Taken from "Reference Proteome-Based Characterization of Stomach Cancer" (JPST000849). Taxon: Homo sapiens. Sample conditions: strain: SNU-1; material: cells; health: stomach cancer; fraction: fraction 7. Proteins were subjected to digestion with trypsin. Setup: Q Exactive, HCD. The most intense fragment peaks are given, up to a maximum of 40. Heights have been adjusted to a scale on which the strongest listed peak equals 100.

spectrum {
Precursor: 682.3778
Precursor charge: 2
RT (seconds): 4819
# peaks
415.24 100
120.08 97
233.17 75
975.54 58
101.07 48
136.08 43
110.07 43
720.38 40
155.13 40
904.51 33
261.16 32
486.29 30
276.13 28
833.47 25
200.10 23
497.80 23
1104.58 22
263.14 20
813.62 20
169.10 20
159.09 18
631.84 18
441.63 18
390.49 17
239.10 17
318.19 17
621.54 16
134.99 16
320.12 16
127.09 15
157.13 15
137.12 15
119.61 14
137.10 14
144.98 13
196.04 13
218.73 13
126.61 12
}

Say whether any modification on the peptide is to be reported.
Affirmative: a heavy SILAC label on K12.

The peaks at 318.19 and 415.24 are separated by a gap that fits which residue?
Taking the difference yields 97.05, in agreement with proline (P), residue mass 97.05.

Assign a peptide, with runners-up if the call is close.
IFQAALYAAPYK[+8.0142] [99%]

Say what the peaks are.
ion	m/z
immonium Q	101.07
immonium F	120.08
immonium Y	136.08
y1-H2O	137.12
y1	155.13
int AP	169.10
int QA	200.10
a2	233.17
b2	261.16
int FQ	276.13
y2	318.19
y3	415.24
y4	486.29
y6	720.38
y7	833.47
y8	904.51
y9	975.54

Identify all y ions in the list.
y1, y2, y3, y4, y6, y7, y8 and y9.

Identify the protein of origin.
Glycolipid transfer protein (GLTP, Q9NZD2), residues 147 to 158.